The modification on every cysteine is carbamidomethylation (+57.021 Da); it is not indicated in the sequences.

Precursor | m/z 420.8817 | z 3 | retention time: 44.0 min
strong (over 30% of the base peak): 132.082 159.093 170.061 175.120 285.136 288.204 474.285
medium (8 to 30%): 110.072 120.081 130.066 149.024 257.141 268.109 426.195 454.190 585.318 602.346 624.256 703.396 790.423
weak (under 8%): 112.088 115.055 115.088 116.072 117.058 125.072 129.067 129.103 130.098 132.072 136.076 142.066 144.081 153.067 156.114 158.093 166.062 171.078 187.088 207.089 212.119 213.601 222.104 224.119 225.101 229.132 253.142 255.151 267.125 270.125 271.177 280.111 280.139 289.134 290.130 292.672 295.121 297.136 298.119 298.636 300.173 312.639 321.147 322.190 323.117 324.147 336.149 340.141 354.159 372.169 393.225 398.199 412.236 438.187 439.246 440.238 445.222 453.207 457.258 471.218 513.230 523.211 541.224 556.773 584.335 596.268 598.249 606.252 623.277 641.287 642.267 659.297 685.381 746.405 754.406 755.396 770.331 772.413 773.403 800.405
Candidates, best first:
* WFHSTQWLR (99%)
Theoretical neutral mass: 1259.6200 Da
Matched intensity: 55%
Bonds covered: 6 of 8
Protein: Pyruvate dehydrogenase protein X component, mitochondrial (PDHX, O00330)
Position in protein: 45-53
Organism: Homo sapiens
Labelled peaks:
110.072: immonium H
112.088: immonium R-NH3
120.081: immonium F
158.093: y1-NH3
159.093: immonium W
175.120: y1
207.089: internal-HS-H2O
225.101: internal-HS
229.132: y3-NH3++
257.141: internal-FH-CO
271.177: y2-NH3
285.136: internal-FH
288.204: y2
300.173: internal-WL
321.147: b5-H2O++
354.159: internal-FHS-H2O
372.169: internal-FHS
453.207: b3-H2O
457.258: y3-NH3
471.218: b3
474.285: y3
584.335: y4-H2O
585.318: y4-NH3
602.346: y4
641.287: b5-H2O
659.297: b5
685.381: y5-H2O
703.396: y5
770.331: b6-NH3
772.413: y6-H2O
773.403: y6-NH3
790.423: y6

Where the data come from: Origin (species): Homo sapiens. enzyme=trypsin. Ions fragmented via HCD.